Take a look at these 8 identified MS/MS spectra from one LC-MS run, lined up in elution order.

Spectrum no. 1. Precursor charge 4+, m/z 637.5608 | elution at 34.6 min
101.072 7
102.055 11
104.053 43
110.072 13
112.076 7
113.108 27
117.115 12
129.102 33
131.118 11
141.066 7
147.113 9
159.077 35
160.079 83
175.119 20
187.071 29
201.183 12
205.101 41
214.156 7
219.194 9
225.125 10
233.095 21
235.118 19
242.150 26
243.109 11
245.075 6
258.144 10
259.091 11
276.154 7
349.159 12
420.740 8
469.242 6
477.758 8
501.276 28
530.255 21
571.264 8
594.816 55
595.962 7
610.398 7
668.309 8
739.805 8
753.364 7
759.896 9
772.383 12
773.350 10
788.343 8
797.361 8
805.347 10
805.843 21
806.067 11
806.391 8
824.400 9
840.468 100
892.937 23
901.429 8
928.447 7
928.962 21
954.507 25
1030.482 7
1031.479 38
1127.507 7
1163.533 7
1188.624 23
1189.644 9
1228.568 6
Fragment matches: 102.055 immonium E, 104.053 immonium M, 110.072 immonium H, 141.066 internal TG-H2O, 159.077 internal TG, 175.119 y1, 187.071 internal EG, 205.101 a2, 233.095 b2, 235.118 internal PH, 349.159 internal PHN, 420.740 y8++, 469.242 y9-NH3++, 477.758 y9++, 501.276 y5, 594.816 y11++, 753.364 y22+++, 759.896 y15++, 772.383 y23+++, 788.343 b16-H2O++, 797.361 b16++, 806.067 y24+++, 824.400 y16++, 840.468 y8, 892.937 y17++, 928.447 y18++, 954.507 y9, 1188.624 y11
Candidate: MTGTGMLAHEGSSVPHNPNKPSAAR
Conf.: 99%
Protein: Intermembrane lipid transfer protein VPS13D (VPS13D, Q5THJ4)
Residues: 3650-3674
Species: Homo sapiens

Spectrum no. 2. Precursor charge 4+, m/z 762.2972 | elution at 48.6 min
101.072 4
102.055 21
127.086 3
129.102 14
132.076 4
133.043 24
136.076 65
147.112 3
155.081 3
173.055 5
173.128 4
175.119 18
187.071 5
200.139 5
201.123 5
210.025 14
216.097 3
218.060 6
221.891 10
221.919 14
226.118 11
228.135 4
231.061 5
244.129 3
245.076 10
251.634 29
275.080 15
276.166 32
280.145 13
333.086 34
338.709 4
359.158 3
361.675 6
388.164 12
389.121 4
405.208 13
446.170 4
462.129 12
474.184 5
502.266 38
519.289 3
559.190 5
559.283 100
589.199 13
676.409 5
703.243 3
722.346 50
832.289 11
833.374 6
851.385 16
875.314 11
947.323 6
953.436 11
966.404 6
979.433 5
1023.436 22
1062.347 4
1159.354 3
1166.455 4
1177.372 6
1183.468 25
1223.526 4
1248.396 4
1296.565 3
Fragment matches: 102.055 immonium E, 127.086 internal GP-CO, 133.043 immonium C(cam), 136.076 immonium Y, 155.081 internal GP, 173.055 internal DG, 175.119 y1, 187.071 internal GE, 200.139 internal NL-CO, 218.060 internal C[Carbamidomethyl]G, 226.118 b2-H2O, 228.135 internal NL, 231.061 internal DD, 244.129 b2, 245.076 internal ED, 251.634 y4++, 275.080 internal NC[Carbamidomethyl], 276.166 y2, 280.145 y5++, 333.086 internal C[Carbamidomethyl]GD, 359.158 b3, 361.675 y6++, 388.164 internal C[Carbamidomethyl]NL, 389.121 internal NC[Carbamidomethyl]N, 405.208 y3, 446.170 internal IC[Carbamidomethyl]GD, 462.129 internal C[Carbamidomethyl]GDE, 474.184 b4, 502.266 y4, 559.283 y5, 703.243 b7, 722.346 y6, 832.289 b8, 833.374 y7-H2O, 851.385 y7, 875.314 b16++, 947.323 b9, 966.404 y8, 1023.436 y9, 1062.347 b10, 1159.354 b11-H2O, 1166.455 y10-NH3, 1177.372 b11, 1183.468 y10, 1248.396 b12, 1296.565 y11
Candidate: DKDDDGGEDDDANC[Carbamidomethyl]NLIC[Carbamidomethyl]GDEYGPETR via the M+1 peak
Conf.: 90%
Protein: ATP-dependent RNA helicase A (DHX9, Q08211)
Residues: 595-621
Species: Homo sapiens

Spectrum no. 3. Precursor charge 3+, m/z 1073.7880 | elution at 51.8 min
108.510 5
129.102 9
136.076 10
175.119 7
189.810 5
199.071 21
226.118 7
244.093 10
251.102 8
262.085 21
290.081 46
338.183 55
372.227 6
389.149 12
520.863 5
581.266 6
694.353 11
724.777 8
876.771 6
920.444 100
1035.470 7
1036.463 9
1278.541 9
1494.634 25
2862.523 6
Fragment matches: 136.076 immonium Y, 175.119 y1, 244.093 internal EN, 262.085 a2, 290.081 b2, 338.183 y2, 389.149 b3, 581.266 y4, 694.353 y5, 724.777 b13++, 920.444 y7, 1035.470 y8, 1494.634 y12
Candidate: C[Carbamidomethyl]EVNAEDKENSGDYISENEDPELQDYR via the M+1 peak
Conf.: 90%
Protein: A-kinase anchor protein 9 (AKAP9, Q99996)
Residues: 1220-1246
Species: Homo sapiens

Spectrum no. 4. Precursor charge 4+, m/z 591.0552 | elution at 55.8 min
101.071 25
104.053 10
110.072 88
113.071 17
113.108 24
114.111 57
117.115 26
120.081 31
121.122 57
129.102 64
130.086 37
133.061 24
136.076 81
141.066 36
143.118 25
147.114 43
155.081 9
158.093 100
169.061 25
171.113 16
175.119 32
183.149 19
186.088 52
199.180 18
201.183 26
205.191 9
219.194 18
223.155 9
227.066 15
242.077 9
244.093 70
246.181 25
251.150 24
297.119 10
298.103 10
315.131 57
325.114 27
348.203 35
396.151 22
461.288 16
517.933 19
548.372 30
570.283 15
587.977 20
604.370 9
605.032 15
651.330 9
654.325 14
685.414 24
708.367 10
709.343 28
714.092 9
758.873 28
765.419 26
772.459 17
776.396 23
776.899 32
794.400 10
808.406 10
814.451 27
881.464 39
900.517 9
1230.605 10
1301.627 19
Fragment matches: 101.071 immonium Q, 110.072 immonium H, 120.081 immonium F, 129.102 y1-H2O, 130.086 y1-NH3, 147.114 y1, 158.093 a2, 169.061 b2-NH3, 186.088 b2, 246.181 y2, 315.131 internal ADQ, 348.203 internal PLH, 461.288 internal PLHL, 517.933 y13+++, 587.977 y15+++, 651.330 y11++, 776.396 y13++, 776.899 y13++ 13C, 814.451 y7, 881.464 y15++, 1230.605 y10
Candidate: NADQAVPLHLAC[Carbamidomethyl]QQGHFQVVK via the M+1 peak
Conf.: 90%
Protein: Ankyrin repeat domain-containing protein 27 (ANKRD27, Q96NW4)
Residues: 774-794
Species: Homo sapiens

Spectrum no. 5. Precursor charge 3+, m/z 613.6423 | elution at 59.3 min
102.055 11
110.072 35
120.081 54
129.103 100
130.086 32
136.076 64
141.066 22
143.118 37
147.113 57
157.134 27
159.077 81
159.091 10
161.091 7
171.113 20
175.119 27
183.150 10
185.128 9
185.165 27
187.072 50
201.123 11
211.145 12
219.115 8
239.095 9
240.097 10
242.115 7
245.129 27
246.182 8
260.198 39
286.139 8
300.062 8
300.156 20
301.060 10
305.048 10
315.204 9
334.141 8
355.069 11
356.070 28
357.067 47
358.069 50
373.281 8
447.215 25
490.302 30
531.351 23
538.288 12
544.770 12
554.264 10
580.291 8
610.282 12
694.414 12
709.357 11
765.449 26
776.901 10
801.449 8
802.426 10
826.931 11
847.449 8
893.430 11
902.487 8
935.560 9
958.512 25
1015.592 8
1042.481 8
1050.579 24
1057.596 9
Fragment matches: 129.103 y1-H2O, 130.086 y1-NH3, 136.076 immonium Y, 147.113 y1, 159.077 a2, 187.072 b2, 260.198 y2, 286.139 internal DGL, 373.281 y3, 531.351 y5, 694.414 y6, 765.449 y7, 826.931 y16++, 935.560 y9, 1050.579 y10
Candidate: DATSDNGKDGLAYSALLK
Conf.: 99%
Protein: Fizzy-related protein homolog (FZR1, Q9UM11)
Residues: 79-96
Species: Homo sapiens

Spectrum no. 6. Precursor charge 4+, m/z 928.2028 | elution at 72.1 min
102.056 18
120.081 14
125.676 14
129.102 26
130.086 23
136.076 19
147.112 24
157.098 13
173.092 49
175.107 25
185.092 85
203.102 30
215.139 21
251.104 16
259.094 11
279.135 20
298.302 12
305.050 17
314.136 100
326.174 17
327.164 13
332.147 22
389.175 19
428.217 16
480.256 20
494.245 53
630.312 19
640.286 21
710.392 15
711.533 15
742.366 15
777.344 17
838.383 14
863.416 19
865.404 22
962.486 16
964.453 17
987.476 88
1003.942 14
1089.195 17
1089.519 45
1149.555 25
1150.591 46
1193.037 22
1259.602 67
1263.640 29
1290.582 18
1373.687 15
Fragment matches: 102.056 immonium E, 136.076 immonium Y, 173.092 internal TA, 175.107 a2, 185.092 b2-H2O, 203.102 b2, 215.139 internal LT, 314.136 b3-H2O, 332.147 b3, 389.175 y6++, 480.256 y4, 494.245 y8++, 640.286 y5, 777.344 y6, 987.476 y8, 1193.037 y21++, 1259.602 y11
Candidate: TTELTALLNRPNPPDVNC[Carbamidomethyl]SDQLGNTPLHC[Carbamidomethyl]AAYR via the M+1 peak
Conf.: 85%
Could also be: something unlisted (15%)
Protein: Oxysterol-binding protein-related protein 1 (OSBPL1A, Q9BXW6)
Residues: 154-186
Species: Homo sapiens

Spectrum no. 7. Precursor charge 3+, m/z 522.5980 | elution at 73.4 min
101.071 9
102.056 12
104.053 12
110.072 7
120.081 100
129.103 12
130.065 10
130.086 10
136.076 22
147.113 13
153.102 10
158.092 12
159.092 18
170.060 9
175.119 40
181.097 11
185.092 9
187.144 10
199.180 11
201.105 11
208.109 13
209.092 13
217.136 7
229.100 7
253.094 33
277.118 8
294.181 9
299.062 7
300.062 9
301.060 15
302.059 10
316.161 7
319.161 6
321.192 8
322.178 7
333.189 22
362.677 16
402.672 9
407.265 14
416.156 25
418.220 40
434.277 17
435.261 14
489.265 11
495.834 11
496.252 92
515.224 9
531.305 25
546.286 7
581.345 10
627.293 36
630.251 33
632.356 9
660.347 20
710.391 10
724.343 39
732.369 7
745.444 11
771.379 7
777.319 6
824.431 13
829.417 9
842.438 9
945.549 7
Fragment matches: 101.071 a1, 102.056 immonium E, 104.053 immonium M, 120.081 immonium F, 136.076 immonium Y, 158.092 y1-NH3, 175.119 y1, 201.105 internal PM-CO, 208.109 b2-H2O, 209.092 b2-NH3, 229.100 internal PM, 277.118 internal FE, 316.161 y3-NH3, 321.192 b3-H2O, 322.178 b3-NH3, 333.189 y3, 362.677 y6++, 434.277 b4-H2O, 435.261 b4-NH3, 496.252 y4, 581.345 b5-H2O, 627.293 y5, 710.391 b6-H2O, 724.343 y6, 824.431 b7-H2O, 842.438 b7
Candidate: QPIIFENPMYSAR
Conf.: 90%
Protein: Low-density lipoprotein receptor-related protein 2 (LRP2, P98164)
Residues: 4517-4529
Species: Homo sapiens

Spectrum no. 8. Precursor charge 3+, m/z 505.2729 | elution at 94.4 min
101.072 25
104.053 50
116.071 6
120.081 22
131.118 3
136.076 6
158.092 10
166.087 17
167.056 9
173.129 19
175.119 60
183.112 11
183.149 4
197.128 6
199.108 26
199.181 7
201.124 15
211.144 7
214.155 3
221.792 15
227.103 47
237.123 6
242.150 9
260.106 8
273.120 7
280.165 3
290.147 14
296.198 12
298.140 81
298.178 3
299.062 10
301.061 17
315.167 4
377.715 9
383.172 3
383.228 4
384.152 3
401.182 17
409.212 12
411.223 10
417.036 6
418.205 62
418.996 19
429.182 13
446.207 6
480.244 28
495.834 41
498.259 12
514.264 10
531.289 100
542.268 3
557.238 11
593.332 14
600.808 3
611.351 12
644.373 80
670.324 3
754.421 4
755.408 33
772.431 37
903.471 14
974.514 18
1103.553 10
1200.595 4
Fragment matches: 101.072 immonium Q, 104.053 immonium M, 158.092 y1-NH3, 173.129 a2, 175.119 y1, 183.112 b2-H2O, 183.149 internal LP-CO, 199.108 internal PE-CO, 201.124 b2, 211.144 internal LP, 214.155 internal QL-CO, 227.103 internal PE, 242.150 internal QL, 260.106 internal MQ, 273.120 y2-NH3, 280.165 internal SLP-H2O, 290.147 y2, 296.198 b3-H2O, 298.140 internal PEA, 298.178 internal SLP, 377.715 y6-H2O++, 401.182 y3-NH3, 411.223 internal LPEA, 418.205 y3, 429.182 internal PEAM, 514.264 y4-NH3, 531.289 y4, 557.238 internal PEAMQ, 593.332 b6-H2O, 600.808 y10++, 644.373 y5, 670.324 internal PEAMQL, 754.421 y6-H2O, 755.408 y6-NH3, 772.431 y6, 903.471 y7, 974.514 y8, 1103.553 y9, 1200.595 y10
Candidate: ISLPEAMQLLQDR
Conf.: 99%
Protein: Pre-rRNA-processing protein TSR1 homolog (TSR1, Q2NL82)
Residues: 94-106
Species: Homo sapiens

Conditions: Organism(s): Homo sapiens. Sample conditions: material: kidney tissue; method: LC-MS/MS, Q Exactive HF. Peptides were produced with trypsin as the protease. The spectra were recorded with HCD fragmentation.